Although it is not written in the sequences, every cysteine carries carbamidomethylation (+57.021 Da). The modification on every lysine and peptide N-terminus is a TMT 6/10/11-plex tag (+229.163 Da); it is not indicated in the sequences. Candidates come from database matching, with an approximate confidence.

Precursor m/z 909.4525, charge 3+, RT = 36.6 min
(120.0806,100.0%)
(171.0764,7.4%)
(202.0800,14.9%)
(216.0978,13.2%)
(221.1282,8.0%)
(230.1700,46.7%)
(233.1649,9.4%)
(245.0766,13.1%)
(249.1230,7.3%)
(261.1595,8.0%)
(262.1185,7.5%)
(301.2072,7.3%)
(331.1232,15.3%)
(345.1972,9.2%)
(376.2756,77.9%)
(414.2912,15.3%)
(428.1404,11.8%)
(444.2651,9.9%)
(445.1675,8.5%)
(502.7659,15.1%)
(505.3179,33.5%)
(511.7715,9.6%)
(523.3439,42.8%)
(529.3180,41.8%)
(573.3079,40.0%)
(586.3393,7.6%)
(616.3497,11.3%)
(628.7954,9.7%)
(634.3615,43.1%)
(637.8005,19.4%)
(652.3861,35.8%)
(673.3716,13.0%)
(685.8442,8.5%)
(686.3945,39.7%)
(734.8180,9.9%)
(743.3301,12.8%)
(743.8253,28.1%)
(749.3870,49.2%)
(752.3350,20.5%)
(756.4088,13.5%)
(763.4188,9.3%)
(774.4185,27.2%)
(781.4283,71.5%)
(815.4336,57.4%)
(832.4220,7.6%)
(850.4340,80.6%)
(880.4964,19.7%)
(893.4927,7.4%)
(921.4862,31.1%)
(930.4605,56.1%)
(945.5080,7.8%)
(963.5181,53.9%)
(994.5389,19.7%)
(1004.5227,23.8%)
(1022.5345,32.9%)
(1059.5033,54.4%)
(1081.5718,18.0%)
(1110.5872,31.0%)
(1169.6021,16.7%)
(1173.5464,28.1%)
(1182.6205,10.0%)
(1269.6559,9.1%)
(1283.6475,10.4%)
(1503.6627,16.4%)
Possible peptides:
#1 ALN(+0.98)GSTFTFNSSSTSNVEEFK	secure, 99%
Modified residues: deamidation on N3
Theoretical neutral mass: 2725.3489 Da
Explained intensity: 47%
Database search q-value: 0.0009
Fragment matches:
376.2756	y1 +K
523.3439	y2 +F
652.3861	y3 +E
781.4283	y4 +E
880.4964	y5 +V
994.5389	y6 +N
1081.5718	y7 +S
1182.6205	y8 +T
1269.6559	y9 +S
301.2072	b1 +A
414.2912	b2 +L
529.3180	b3 +N(+0.98)
586.3393	b4 +G
673.3716	b5 +S
774.4185	b6 +T
921.4862	b7 +F
1022.5345	b8 +T
1169.6021	b9 +F
1283.6475	b10 +N
763.4188	y4-H2O
756.4088	b6-H2O
1004.5227	b8-H2O
893.4927	a7
202.0800	internal-NS
221.1282	internal-TF-CO
249.1230	internal-TF
262.1185	internal-FN
120.0806	Imm-F
230.1700	tag ion

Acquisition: The sample was sourced from Chryseobacterium sp. P567. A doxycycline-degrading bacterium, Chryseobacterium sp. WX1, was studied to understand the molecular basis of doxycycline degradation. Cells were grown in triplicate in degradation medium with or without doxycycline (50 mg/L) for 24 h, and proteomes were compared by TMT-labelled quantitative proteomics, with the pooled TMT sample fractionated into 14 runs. Recorded for this sample: strain: WX1; material: cells; time: 24 h; medium: doxycycline degradation medium. Digestion was done with trypsin. Acquisition: HCD on Orbitrap Exploris 480.